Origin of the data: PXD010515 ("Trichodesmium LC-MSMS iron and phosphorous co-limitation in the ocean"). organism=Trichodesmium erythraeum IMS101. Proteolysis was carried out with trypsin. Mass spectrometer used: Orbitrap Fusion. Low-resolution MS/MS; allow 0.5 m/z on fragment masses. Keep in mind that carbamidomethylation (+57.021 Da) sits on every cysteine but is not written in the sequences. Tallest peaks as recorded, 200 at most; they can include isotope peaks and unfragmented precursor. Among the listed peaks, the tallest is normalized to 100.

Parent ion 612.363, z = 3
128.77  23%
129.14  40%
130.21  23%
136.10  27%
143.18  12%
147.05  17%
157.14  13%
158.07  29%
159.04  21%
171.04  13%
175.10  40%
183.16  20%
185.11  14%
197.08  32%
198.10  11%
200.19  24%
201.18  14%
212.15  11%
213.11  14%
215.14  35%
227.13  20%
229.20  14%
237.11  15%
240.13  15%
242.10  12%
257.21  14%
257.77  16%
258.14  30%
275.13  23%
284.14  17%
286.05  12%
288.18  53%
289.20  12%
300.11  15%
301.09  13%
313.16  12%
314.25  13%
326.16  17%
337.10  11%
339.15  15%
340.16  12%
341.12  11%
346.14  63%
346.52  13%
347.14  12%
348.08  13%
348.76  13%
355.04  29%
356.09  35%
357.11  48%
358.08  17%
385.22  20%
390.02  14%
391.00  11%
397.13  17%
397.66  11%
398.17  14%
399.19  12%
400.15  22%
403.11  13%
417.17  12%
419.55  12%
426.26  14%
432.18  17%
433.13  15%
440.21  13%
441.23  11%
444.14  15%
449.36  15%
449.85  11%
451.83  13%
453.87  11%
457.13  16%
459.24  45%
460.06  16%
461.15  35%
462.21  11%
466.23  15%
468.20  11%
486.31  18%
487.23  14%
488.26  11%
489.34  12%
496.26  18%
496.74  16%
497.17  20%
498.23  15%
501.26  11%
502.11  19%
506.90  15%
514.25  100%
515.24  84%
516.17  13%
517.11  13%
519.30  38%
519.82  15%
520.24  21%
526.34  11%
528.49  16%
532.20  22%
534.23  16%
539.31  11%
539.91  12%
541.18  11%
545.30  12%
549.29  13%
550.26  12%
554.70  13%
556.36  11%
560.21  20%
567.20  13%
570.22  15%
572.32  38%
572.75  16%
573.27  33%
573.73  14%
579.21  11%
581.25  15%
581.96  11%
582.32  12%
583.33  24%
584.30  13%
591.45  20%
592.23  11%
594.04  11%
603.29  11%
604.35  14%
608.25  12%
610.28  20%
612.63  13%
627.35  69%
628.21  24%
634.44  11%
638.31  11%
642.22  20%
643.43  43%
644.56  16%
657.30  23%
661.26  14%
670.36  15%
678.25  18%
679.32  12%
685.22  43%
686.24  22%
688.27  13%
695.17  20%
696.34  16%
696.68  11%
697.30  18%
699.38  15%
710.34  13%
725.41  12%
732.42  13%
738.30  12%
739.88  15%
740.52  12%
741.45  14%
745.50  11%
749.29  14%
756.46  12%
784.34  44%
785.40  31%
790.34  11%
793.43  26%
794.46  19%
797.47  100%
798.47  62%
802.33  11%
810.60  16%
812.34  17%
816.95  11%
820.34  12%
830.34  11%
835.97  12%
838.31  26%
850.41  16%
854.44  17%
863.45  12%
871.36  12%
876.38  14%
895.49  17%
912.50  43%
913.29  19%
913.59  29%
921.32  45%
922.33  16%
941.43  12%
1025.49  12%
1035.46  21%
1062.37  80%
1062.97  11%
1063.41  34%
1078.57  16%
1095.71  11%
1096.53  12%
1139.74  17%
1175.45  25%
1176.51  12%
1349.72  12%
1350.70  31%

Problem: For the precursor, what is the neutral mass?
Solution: It is 1834.067 Da, since (m/z − 1.00728) × 3 gives that value.

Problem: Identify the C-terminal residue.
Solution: That is arginine (R).

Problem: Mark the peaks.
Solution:
175.10 y1
288.18 y2
417.17 y3
514.25 y4
627.35 y5
740.52 y6
797.47 y7
912.50 y8
1025.49 y9
1349.72 y12
257.21 b3
129.14 b3^2
486.31 b5
583.33 b6
519.82 b10^2
240.13 b3-NH3
158.07 a2 or y1-NH3
628.21 y5 isotope
798.47 y7 isotope

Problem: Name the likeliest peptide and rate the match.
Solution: KGATKPINLDGIIPELR (0.99)

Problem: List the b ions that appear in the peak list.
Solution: b3, b5, b6 and b10.

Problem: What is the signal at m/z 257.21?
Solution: m/z 257.21 represents b3, namely the first 3 residues (KGA), charge 1+.